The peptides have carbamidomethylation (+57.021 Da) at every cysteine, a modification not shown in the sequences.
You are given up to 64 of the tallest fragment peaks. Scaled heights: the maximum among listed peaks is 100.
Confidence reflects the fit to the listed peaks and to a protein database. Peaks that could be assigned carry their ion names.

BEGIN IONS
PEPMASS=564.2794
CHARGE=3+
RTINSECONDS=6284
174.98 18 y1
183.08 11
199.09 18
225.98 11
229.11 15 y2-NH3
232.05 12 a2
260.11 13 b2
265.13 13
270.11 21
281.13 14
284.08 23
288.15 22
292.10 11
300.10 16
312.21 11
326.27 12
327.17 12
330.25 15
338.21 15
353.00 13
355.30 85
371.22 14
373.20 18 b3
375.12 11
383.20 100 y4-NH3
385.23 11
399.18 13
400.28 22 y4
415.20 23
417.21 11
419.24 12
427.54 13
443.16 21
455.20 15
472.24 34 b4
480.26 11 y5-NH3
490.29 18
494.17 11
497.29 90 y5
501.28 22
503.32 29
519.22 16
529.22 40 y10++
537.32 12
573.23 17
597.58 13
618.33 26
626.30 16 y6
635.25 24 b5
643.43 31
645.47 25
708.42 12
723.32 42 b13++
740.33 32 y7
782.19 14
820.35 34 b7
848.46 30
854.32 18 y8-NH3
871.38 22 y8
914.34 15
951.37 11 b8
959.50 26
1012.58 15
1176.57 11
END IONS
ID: CVLVYGQMNEPPGAR - firm
Formula: C72H115N21O22S2 | Theoretical neutral mass: 1689.7967 Da | Precursor error: +11.6 ppm | Backbone bonds with an ion: 11 of 14 | Order not shown by the fragments: C1-V2, G6-Q7, P12-G13

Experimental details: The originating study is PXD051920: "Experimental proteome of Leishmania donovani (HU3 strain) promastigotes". The biological material was derived from Leishmania donovani. Recorded for this sample: strain: HU3; material: promastigote cells; time: mid-logarithmic growth phase; medium: RPMI with 10% fetal bovine serum and hemin. The sample was digested using trypsin. Instrument = LTQ Orbitrap Velos. The fragment scans are low resolution (about ±0.5 m/z).